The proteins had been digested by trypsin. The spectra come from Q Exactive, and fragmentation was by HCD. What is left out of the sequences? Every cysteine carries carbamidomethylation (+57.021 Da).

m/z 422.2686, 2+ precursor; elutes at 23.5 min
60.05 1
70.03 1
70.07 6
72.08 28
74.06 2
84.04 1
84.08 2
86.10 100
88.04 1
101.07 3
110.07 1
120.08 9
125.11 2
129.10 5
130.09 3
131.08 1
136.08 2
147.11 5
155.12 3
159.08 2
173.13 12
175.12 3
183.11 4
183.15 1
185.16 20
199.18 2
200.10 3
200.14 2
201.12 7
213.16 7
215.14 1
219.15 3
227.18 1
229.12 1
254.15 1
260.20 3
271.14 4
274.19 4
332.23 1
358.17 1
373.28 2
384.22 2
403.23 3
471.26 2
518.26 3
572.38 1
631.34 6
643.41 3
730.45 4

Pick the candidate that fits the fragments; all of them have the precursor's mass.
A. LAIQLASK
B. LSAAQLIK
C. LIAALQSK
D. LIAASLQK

B, that is, LSAAQLIK.

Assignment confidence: 99%
Peak assignments: {"S immonium": 60.05, "Q-NH3 immonium": 84.04, "K-NH3 immonium": 84.08, "L/I immonium": 86.10, "Q immonium": 101.07, "y1-H2O": 129.10, "y1-NH3": 130.09, "internal-SA-CO": 131.08, "y1": 147.11, "internal-SA": 159.08, "a2": 173.13, "b2-H2O": 183.11, "internal-LI-CO": 199.18, "internal-AQ": 200.10, "b2": 201.12, "internal-LI": 227.18, "b3-H2O": 254.15, "y2": 260.20, "internal-AAQ": 271.14, "internal-SAAQ": 358.17, "y3": 373.28, "internal-AAQL": 384.22, "b5": 471.26, "y5": 572.38, "y6": 643.41, "y7": 730.45}